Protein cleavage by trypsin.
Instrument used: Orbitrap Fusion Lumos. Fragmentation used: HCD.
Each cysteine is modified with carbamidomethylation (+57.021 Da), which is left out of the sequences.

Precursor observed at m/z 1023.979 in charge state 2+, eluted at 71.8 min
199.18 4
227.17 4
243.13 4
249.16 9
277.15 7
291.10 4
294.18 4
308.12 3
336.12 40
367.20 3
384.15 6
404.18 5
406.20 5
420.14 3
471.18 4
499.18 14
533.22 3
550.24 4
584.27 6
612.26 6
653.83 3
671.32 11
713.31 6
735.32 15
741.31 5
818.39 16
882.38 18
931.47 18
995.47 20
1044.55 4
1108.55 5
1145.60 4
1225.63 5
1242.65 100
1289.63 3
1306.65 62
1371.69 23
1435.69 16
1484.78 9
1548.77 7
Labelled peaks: 550.24 [y4], 735.32 [y6 +GQ], 882.38 [y7 +F], 995.47 [y8 +L], 1108.55 [y9 +I], 1306.65 [y11 +PT], 653.83 [y11^2], 1435.69 [y12 +E], 1548.77 [y13 +L], 336.12 [b3 +DGY], 499.18 [b4 +Y], 612.26 [b5 +L], 741.31 [b6 +E], 671.32 [y6-64], 818.39 [y7-64], 931.47 [y8-64], 1044.55 [y9-64], 1145.60 [y10-64], 1242.65 [y11-64], 1289.63 [y11-17], 1371.69 [y12-64], 1484.78 [y13-64], 308.12 [a3], 471.18 [a4], 584.27 [a5], 713.31 [a6], 199.18 [int(IL-28)], 227.17 [int(IL)], 243.13 [int(LE)], 249.16 [int(YL-28)], 277.15 [int(YL)], 384.15 [int(GYY)], 406.20 [int(YLE)]
Call: DGYYLEPTILFGQNNM[Oxidation]R - 0.99
Mods: oxidation on M16 | Calculated monoisotopic mass: 2045.9517 Da | Matched intensity: 94% | Bonds covered: 9 of 16